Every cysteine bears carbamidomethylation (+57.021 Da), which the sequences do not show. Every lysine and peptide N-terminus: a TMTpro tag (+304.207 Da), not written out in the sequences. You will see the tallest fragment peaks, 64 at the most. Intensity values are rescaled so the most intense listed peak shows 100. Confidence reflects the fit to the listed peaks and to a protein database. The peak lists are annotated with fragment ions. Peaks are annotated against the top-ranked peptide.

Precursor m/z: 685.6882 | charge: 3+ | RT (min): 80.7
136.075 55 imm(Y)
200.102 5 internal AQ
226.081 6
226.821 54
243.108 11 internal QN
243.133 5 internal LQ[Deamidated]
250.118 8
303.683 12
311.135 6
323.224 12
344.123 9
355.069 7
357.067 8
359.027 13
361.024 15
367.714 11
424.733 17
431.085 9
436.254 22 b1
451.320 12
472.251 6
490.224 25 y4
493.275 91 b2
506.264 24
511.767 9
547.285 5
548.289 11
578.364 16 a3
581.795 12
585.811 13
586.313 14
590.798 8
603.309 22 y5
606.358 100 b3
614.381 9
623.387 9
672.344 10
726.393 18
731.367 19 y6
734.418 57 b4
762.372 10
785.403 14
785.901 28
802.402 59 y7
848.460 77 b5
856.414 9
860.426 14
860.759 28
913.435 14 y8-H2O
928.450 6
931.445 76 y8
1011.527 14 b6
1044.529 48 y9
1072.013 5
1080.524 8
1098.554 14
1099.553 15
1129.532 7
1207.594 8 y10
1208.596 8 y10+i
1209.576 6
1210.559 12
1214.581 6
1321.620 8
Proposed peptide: MGLQNYLQ[Deamidated]AQIREEG (very strong, 99%)
Modifications: deamidation on Q8
Molecular formula: C82[13C]7H144N22[15N]2O29S
Monoisotopic mass: 2054.0427 Da
Backbone bonds with an ion: 11 of 14
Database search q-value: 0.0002
Observed mass: 2054.043 Da
Order taken from the database: R12-G15

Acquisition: Peptides were produced with trypsin as the protease. The measurements were made on Orbitrap Fusion Lumos.